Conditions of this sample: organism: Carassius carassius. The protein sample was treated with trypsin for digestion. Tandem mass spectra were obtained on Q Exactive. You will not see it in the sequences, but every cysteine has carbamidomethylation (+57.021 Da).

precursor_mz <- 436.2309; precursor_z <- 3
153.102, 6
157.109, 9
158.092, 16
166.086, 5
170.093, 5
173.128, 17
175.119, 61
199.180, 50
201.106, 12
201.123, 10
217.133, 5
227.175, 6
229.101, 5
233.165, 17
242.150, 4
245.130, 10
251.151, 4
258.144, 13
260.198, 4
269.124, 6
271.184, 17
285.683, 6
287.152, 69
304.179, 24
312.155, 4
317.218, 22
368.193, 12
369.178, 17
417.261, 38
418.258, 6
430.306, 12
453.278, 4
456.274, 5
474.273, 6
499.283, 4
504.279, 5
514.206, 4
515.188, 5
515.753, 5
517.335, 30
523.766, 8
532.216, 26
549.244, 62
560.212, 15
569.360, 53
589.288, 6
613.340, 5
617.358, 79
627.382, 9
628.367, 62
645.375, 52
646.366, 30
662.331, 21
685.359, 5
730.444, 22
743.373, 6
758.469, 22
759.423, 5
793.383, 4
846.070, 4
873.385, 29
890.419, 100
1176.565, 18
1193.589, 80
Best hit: LFRPMLNMER - 99%
Mods: none; Error: +1.7 ppm; Bonds covered: 6 of 9; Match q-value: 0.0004; Observed mass: 1305.671 Da
Fragment annotation: y1 175.12 | y4 549.24 | y5 662.33 | y7 890.42 | y8^2 523.77 | y9 1193.59 | b3 417.26 | y1-H2O 157.11 | y1-NH3 158.09 | y4-NH3 532.22 | y7-NH3 873.39 | y9-NH3 1176.57 | a2 233.17